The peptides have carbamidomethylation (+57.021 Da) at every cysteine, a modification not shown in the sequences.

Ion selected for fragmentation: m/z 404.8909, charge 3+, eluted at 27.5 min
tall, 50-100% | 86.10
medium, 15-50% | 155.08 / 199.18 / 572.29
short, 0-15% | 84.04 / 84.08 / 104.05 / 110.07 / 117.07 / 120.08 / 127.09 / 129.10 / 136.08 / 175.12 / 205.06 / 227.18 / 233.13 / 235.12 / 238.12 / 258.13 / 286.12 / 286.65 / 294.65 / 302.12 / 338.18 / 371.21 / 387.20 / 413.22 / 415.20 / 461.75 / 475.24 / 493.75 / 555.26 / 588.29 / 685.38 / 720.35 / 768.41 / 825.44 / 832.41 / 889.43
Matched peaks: 175.12: y1 +R, 338.18: y2 +Y, 475.24: y3 +H, 572.29: y4 +P, 286.65: y4 2+, 685.38: y5 +I, 832.41: y6 +M[+15.9949], 889.43: y7 +G, 493.75: y8 2+ +P, 227.18: b2 +II, 555.26: y4-NH3, 768.41: y6-CH4SO, 825.44: y7-CH4SO, 461.75: y8-CH4SO 2+, 199.18: a2, 127.09: int PG-CO, 155.08: int PG, 205.06: int GM[+15.9949], 235.12: int PH, 302.12: int PGM[+15.9949], 415.20: int IPGM[+15.9949], 86.10: L/I immonium, 104.05: M immonium, 110.07: H immonium, 136.08: Y immonium
Leading candidate: IIPGM[+15.9949]IPHYR
Assignment confidence: 99%
Modified residues: oxidation on M5; Chemical formula: C56H89N15O13S; Precursor mass error: +2.0 ppm; Share of listed intensity explained: 85%; Stretches of unproven order: none

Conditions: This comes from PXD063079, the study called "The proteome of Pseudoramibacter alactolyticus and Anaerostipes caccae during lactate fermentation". Organisms in this study: Anaerostipes caccae and Pseudoramibacter alactolyticus. Experimental condition: material: cells; time: mid-exponential phase. The protein sample was treated with trypsin for digestion. Tandem mass spectra were obtained on Q Exactive by means of HCD fragmentation.